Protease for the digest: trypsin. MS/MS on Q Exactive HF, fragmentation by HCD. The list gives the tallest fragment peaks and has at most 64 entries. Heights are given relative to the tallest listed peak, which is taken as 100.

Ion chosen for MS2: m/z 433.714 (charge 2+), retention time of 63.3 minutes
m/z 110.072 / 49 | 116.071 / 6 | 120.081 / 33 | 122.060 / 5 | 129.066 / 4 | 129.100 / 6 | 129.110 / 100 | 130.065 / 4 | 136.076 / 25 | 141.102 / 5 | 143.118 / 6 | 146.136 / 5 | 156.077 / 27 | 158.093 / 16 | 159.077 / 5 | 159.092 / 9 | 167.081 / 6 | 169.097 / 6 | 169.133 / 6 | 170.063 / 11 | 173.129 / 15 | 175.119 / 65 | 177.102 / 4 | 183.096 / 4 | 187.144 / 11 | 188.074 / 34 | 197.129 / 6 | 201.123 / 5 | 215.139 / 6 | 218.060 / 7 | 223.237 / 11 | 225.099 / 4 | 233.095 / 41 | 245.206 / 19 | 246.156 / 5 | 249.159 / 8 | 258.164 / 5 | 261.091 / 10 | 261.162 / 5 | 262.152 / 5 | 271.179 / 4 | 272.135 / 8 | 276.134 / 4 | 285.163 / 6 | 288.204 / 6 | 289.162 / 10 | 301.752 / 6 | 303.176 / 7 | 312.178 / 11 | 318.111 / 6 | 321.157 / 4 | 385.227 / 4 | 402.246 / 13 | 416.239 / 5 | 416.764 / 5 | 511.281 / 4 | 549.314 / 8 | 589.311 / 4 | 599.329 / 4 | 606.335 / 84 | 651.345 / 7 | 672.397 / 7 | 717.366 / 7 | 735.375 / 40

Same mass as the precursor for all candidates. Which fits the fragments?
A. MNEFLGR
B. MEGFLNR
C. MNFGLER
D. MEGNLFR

B fits best. Count of matched b and y ions: 2 for A, 8 for B, 2 for C and 6 for D.

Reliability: confident, 99%
Assigned peaks:
120.081  imm. F
158.093  y1-NH3+
175.119  y1+
233.095  a2+
261.091  b2+
272.135  y2-NH3+
289.162  y2+
318.111  b3+
402.246  y3+
549.314  y4+
589.311  y5-NH3+
606.335  y5+
717.366  y6-H2O+
735.375  y6+